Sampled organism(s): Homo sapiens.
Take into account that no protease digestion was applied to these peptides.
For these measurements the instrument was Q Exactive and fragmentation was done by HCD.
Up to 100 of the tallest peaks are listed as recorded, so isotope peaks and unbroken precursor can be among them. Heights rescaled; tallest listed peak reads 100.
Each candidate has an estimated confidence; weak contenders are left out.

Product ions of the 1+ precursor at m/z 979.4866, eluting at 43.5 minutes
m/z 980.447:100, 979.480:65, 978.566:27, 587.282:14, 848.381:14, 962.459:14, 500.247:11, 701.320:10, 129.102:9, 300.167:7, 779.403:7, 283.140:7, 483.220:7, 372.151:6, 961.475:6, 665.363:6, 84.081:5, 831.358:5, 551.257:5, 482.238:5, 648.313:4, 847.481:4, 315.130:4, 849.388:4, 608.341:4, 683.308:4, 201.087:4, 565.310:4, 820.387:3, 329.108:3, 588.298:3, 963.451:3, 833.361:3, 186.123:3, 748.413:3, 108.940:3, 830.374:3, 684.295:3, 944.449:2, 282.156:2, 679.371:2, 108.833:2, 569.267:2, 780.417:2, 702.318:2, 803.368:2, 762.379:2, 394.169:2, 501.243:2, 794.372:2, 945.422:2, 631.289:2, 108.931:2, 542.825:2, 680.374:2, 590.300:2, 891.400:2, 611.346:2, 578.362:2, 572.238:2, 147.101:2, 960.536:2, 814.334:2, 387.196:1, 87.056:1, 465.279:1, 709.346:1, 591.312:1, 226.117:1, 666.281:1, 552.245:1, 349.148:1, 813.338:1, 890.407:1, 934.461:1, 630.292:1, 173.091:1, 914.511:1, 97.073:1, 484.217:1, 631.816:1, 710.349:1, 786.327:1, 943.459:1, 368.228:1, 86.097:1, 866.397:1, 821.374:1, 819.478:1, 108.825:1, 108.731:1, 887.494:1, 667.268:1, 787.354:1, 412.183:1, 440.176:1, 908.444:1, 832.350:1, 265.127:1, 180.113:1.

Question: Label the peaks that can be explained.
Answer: y5 (608.341), y6 +G (665.363), y7 +N (779.403), y8 +E (908.444), b2 +AE (201.087), b3 +N (315.130), b4 +G (372.151), b5 +K (500.247), b6 +S (587.282), b7 +N (701.320), b8 +F (848.381), y5-NH3 (591.312), y7-NH3 (762.379), b5-H2O (482.238), b5-NH3 (483.220), b6-H2O (569.267), b7-H2O (683.308), b7-NH3 (684.295), b8-H2O (830.374), b8-NH3 (831.358), a2 (173.091), parent-H2O (961.475), parent-NH3 (962.459), parent (979.480), internal-GK (186.123), internal-NGK (300.167), internal-SNF (349.148), internal-NGKS (387.196), Imm-K-NH3 (84.081), Imm-L/I (86.097), Imm-N (87.056), b7 iso1 (702.318), b8 iso1 (849.388)

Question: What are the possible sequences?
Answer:
- AENGKSNFL, 99%

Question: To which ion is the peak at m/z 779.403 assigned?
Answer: The ion observed at m/z 779.403 is y7. It represents the last 7 residues (NGKSNFL), charge 1+.

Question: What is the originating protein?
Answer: Beta-2-microglobulin (B2M, P61769), residues 35 to 43.

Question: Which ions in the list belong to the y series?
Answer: y5, y6, y7 and y8.